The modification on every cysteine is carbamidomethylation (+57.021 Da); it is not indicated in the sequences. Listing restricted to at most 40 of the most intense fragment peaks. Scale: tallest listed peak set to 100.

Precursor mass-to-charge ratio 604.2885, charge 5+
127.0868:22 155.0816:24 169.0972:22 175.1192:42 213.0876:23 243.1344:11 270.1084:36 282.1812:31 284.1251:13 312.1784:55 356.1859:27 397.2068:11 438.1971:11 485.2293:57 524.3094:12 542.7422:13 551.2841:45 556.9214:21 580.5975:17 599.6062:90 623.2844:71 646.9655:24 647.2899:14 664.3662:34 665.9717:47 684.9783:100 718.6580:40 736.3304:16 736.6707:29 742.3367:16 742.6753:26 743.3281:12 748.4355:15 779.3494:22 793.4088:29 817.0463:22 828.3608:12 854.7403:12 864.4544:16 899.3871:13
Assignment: GPDPALLEATGGAAGAGGAGRGEDEENREHR (99%)
Modifications: none | Formula: C121H193N43O48 | Mass error: +2.6 ppm | Backbone bonds with an ion: 20 of 30 | Source protein: BTB/POZ domain-containing adapter for CUL3-mediated RhoA degradation protein 1 (KCTD13, Q8WZ19) | Position in protein: 274-304 | Observed mass: 3016.406 Da
Annotation:
684.9783: y21^3
599.6062: y17^3
623.2844: y18^3
485.2293: y7^2
312.1784: y2
665.9717: y20^3
551.2841: b6
175.1192: y1
718.6580: y22^3
270.1084: b3
664.3662: b7
282.1812: PAL internal
793.4088: b8
356.1859: y5^2
155.0816: b2
646.9655: y19^3
213.0876: PD internal
127.0868: a2
169.0972: PA internal
556.9214: y15^3
580.5975: y16^3
742.3367: y12^2
864.4544: b9
542.7422: y8^2
284.1251: DPA internal
524.3094: PALLE internal
243.1344: LE internal
397.2068: DPAL internal
438.1971: b5

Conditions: Material from Homo sapiens was analysed. Digested with trypsin. How were the ions fragmented? By HCD.